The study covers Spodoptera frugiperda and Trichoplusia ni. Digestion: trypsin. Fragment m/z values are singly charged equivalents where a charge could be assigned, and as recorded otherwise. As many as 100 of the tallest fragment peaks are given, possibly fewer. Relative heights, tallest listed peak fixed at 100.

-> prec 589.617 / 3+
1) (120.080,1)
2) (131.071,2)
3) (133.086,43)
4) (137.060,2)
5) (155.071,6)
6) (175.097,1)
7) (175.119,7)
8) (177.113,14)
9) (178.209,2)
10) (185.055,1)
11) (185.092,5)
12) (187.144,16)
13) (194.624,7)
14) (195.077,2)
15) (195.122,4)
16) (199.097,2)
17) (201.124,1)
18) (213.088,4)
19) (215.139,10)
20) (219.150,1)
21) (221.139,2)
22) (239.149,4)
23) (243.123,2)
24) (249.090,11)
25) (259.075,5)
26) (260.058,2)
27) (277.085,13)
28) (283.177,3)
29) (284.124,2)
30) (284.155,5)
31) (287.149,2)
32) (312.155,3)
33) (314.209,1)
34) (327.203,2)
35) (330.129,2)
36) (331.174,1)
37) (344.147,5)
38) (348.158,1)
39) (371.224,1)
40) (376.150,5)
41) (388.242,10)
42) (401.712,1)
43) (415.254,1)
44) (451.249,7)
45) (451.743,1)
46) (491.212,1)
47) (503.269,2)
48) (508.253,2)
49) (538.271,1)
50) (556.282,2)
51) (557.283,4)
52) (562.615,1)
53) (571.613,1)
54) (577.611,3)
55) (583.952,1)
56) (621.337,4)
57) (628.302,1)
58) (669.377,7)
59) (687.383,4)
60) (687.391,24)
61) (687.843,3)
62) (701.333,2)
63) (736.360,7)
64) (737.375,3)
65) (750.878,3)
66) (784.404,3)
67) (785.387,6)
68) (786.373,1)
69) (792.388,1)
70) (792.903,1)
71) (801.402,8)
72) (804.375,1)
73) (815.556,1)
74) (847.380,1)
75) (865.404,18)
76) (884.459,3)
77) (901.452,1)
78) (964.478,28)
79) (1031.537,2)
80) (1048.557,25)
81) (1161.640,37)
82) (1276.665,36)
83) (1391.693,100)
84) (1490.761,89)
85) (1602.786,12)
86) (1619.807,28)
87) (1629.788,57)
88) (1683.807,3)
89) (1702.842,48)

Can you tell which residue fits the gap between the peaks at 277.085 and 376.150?
The interval measures 99.065 and matches valine (V), residue mass 99.068.

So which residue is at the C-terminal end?
R, that is, arginine.

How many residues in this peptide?
15 residues long.

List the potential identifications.
M(ox)EVDDLFVDLADGRR
Chance of being right: 99%

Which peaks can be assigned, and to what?
175.119: y1 | 388.242: y3 | 194.624: y3^2+ | 503.269: y4 | 687.391: y6 | 401.712: y7^2+ | 451.249: y8^2+ | 1048.557: y9 | 1161.640: y10 | 1276.665: y11 | 1391.693: y12 | 1490.761: y13 | 1619.807: y14 | 277.085: b2 | 376.150: b3 | 557.283: y5-17 | 669.377: y6-18 | 784.404: y7-18 | 785.387: y7-17 | 884.459: y8-17 | 1031.537: y9-17 | 687.843: y12-17^2+ | 737.375: y13-17^2+ | 1602.786: y14-17 | 801.402: y14-18^2+ | 213.088: b2-64 | 259.075: b2-18 | 312.155: b3-64 | 249.090: a2 | 348.158: a3 | 330.129: internal VDD | 344.147: internal EVD | 491.212: internal DDLF | 120.080: imm F

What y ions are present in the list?
y1, y3, y4, y6, y7, y8, y9, y10, y11, y12, y13 and y14.

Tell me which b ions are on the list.
b2 and b3.